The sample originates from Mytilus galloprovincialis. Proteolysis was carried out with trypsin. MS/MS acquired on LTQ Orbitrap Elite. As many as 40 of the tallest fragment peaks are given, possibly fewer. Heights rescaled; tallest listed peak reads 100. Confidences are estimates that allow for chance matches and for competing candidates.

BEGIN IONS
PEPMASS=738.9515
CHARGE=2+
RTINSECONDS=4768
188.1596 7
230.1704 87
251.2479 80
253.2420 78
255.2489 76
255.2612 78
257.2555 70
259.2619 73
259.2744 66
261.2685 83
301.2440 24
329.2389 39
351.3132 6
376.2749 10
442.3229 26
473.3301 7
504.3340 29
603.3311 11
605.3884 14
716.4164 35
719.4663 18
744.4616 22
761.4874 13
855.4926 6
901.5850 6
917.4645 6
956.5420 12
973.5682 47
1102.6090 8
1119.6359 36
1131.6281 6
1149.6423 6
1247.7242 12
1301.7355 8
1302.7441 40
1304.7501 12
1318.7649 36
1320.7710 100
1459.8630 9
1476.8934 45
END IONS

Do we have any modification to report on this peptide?
Yes, the following: a TMT 6/10/11-plex tag on the N-terminus and a TMT 6/10/11-plex tag on K8.

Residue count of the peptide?
Residue count: 8.

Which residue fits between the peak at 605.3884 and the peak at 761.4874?
Peak-to-peak difference 156.0990; matches arginine (R), residue mass 156.1011.

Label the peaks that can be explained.
376.2749: y1, 504.3340: y2, 716.4164: y4, 329.2389: b1, 442.3229: b2, 605.3884: b3, 761.4874: b4, 973.5682: b6, 855.4926: y5-NH3, 1131.6281: y7-NH3, 744.4616: b4-NH3, 956.5420: b6-NH3, 301.2440: a1, 1476.8934: prec, 230.1704: cleaved tag

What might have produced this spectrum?
(tmt)-VLYRPDQK(tmt)
Certainty: 99%
Lower-ranked matches: nothing close

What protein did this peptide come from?
Prohibitin (MGAL_10B003470, A0A8B6BJW5), residues 108 to 115.